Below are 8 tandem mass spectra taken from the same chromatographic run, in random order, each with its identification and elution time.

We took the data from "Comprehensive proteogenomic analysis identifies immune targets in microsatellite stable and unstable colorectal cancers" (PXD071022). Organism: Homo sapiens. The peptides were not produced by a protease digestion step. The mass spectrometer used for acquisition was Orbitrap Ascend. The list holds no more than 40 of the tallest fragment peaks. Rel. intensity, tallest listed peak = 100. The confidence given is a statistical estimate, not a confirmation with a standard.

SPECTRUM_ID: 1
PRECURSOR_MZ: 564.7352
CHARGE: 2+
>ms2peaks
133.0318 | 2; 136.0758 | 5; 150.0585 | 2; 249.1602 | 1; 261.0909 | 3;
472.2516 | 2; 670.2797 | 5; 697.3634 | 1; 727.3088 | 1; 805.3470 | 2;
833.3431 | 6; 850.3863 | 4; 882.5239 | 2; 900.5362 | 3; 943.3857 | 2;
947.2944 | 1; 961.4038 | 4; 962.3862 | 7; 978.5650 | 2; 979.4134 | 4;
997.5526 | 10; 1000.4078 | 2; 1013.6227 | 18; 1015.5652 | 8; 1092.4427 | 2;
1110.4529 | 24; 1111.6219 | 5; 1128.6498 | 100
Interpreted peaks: 150.0585 [y1] | 727.3088 [y5] | 943.3857 [y7] | 1000.4078 [y8] | 979.4134 [b8] | 261.0909 [y2-H2O] | 670.2797 [b6-NH3] | 833.3431 [b7-NH3] | 961.4038 [b8-H2O] | 962.3862 [b8-NH3] | 136.0758 [imm Y]
Leading candidate: QGTDREYEM, high
Recorded at 34.9 min

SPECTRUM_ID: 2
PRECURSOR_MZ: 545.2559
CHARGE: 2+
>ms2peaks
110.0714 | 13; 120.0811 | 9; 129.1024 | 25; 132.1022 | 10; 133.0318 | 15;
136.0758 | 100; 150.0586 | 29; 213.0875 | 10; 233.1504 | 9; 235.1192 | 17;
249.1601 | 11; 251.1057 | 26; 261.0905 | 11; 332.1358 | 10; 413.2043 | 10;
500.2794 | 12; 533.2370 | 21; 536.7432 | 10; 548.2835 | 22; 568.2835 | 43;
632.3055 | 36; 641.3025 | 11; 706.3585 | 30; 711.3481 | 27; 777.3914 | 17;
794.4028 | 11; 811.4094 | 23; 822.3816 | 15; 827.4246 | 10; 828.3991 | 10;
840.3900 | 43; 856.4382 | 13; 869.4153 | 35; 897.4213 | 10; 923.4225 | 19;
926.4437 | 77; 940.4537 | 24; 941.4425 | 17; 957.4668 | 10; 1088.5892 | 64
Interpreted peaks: 150.0586 [y1] | 706.3585 [y6] | 869.4153 [y7] | 926.4437 [y8] | 641.3025 [b5] | 811.4094 [b7] | 940.4537 [b8] | 261.0905 [y2-H2O] | 923.4225 [b8-NH3] | 536.7432 [p-NH3²⁺] | 136.0758 [imm Y]
Leading candidate: YGYTRVAEM, high
Probable co-eluting peptide: HPDVVYETM (2+, m/z 545.75): 235.1192 [b2] | 251.1057 [y2] | 548.2835 [b5] | 711.3481 [b6] | 840.3900 [b7] | 941.4425 [b8]
Recorded at 54.4 min

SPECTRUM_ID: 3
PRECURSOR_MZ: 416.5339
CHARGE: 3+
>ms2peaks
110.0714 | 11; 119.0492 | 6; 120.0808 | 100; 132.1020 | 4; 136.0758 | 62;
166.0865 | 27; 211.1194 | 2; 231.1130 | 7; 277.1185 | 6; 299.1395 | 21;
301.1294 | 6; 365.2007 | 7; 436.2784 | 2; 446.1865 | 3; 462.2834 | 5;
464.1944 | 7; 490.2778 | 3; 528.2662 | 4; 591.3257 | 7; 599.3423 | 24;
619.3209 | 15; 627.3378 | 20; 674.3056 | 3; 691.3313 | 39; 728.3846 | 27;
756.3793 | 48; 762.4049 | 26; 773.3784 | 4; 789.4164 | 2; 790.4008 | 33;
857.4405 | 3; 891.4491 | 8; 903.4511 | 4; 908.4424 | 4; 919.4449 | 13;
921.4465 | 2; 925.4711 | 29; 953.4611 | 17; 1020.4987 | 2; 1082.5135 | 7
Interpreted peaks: 166.0865 [y1] | 464.1944 [b3] | 691.3313 [b5] | 790.4008 [b6] | 953.4611 [b7] | 1082.5135 [b8] | 277.1185 [y2-H2O] | 903.4511 [y7-H2O] | 446.1865 [b3-H2O] | 674.3056 [b5-NH3] | 773.3784 [b6-NH3] | 299.1395 [a2] | 762.4049 [a6] | 925.4711 [a7] | 301.1294 [internal YH] | 490.2778 [internal ARVY] | 528.2662 [internal YHAR] | 110.0714 [imm H] | 120.0808 [imm F] | 136.0758 [imm Y]
Leading candidate: YYHARVYEF, high
Recorded at 61.7 min

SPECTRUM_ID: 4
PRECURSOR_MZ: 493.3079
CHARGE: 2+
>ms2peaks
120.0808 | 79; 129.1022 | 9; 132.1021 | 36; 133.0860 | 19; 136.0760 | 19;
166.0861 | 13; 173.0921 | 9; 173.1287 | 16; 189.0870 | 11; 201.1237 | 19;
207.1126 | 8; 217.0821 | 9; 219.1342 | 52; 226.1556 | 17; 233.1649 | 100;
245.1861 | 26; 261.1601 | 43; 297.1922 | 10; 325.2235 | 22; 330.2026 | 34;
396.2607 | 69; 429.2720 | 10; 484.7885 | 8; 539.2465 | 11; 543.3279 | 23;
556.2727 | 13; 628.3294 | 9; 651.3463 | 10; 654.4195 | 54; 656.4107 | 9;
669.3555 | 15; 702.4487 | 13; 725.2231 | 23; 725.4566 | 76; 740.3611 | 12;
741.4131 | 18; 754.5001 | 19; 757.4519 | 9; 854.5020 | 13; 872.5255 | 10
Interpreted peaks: 132.1021 [y1] | 330.2026 [y3] | 429.2720 [y4] | 654.4195 [y6] | 725.4566 [y7] | 872.5255 [y8] | 261.1601 [b2] | 656.4107 [b6] | 233.1649 [a2] | 226.1556 [internal PK] | 297.1922 [internal APK] | 325.2235 [internal PKV] | 396.2607 [internal APKV] | 120.0808 [imm F]
Leading candidate: IFAPKVPTL, high
Recorded at 87.9 min

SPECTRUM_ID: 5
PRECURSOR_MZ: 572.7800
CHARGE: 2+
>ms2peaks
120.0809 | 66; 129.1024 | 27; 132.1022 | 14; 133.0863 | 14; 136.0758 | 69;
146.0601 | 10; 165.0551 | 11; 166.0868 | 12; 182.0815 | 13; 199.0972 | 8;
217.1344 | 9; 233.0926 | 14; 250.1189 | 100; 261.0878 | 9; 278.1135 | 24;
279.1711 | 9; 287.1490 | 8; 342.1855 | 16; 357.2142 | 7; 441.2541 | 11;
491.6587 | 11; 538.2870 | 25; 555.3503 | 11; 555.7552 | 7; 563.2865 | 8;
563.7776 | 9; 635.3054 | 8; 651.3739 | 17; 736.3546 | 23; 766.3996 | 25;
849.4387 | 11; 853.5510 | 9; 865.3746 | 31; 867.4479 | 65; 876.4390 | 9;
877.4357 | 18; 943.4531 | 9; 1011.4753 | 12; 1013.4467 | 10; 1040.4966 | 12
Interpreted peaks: 132.1022 [y1] | 538.2870 [y4] | 651.3739 [y5] | 766.3996 [y6] | 867.4479 [y7] | 278.1135 [b2] | 1013.4467 [b8] | 849.4387 [y7-H2O] | 261.0878 [b2-NH3] | 250.1189 [a2] | 563.7776 [p-H2O²⁺] | 357.2142 [internal DIK] | 136.0758 [imm Y]
Leading candidate: NYTDIKDYL, fairly high; alternatively NYSEILDKY, very low
Recorded at 87.0 min

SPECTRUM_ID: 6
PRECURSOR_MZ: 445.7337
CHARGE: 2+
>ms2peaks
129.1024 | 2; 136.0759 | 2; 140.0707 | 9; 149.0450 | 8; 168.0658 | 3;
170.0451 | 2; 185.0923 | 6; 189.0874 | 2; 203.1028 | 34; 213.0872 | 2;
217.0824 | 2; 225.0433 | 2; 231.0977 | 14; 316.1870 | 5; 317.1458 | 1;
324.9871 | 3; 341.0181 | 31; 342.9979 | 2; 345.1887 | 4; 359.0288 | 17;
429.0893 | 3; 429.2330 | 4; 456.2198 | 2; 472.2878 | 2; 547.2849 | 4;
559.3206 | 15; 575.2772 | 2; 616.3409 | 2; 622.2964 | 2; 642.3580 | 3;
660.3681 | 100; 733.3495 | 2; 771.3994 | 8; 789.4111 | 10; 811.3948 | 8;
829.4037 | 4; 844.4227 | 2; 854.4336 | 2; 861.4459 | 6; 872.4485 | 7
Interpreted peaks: 316.1870 [y3] | 472.2878 [y4] | 559.3206 [y5] | 660.3681 [y6] | 789.4111 [y7] | 231.0977 [b2] | 575.2772 [b5] | 642.3580 [y6-H2O] | 771.3994 [y7-H2O] | 213.0872 [b2-H2O] | 203.1028 [a2] | 547.2849 [a5] | 185.0923 [internal PS] | 189.0874 [internal TS] | 345.1887 [internal TSR]
Leading candidate: TETSRPSL, high
Recorded at 30.8 min

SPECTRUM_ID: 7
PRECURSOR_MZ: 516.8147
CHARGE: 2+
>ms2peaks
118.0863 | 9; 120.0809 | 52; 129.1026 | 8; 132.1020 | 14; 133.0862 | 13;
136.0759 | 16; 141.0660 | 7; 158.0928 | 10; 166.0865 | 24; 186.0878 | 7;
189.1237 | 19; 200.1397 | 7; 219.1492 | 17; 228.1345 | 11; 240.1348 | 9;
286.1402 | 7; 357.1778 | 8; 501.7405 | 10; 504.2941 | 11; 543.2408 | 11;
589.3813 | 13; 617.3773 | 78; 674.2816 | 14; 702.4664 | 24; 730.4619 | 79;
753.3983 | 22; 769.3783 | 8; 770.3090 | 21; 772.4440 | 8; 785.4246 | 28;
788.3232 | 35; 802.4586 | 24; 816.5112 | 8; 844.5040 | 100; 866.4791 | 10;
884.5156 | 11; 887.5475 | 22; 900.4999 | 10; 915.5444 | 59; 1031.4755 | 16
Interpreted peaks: 118.0863 [y1] | 189.1237 [y2] | 504.2941 [b4] | 617.3773 [b5] | 730.4619 [b6] | 844.5040 [b7] | 915.5444 [b8] | 286.1402 [y3-NH3] | 589.3813 [a5] | 702.4664 [a6] | 816.5112 [a7] | 887.5475 [a8] | 158.0928 [internal NA-CO] | 186.0878 [internal NA] | 200.1397 [internal IN-CO] | 228.1345 [internal IN] | 120.0809 [imm F]
Leading candidate: FRSLLINAV, high
Recorded at 89.4 min

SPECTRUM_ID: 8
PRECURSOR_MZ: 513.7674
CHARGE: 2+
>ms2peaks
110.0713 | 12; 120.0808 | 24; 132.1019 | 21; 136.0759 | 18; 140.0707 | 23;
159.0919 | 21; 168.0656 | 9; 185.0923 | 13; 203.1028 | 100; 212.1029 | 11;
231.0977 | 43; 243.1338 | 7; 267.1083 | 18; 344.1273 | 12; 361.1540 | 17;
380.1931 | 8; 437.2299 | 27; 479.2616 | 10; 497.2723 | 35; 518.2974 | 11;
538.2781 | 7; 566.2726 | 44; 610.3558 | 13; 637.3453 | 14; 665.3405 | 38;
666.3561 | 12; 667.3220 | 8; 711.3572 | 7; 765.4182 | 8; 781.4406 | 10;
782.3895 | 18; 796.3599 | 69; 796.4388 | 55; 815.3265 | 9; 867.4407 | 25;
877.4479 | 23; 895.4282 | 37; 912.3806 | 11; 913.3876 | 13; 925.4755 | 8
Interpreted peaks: 132.1019 [y1] | 497.2723 [y4] | 610.3558 [y5] | 796.4388 [y6] | 925.4755 [y7] | 231.0977 [b2] | 667.3220 [b5] | 796.3599 [b6] | 895.4282 [b7] | 479.2616 [y4-H2O] | 203.1028 [a2] | 867.4407 [a7] | 267.1083 [internal HE] | 380.1931 [internal LHE] | 437.2299 [internal WLH] | 566.2726 [internal EWLH] | 110.0713 [imm H] | 159.0919 [imm W]
Leading candidate: TEWLHEVL, high
Recorded at 91.6 min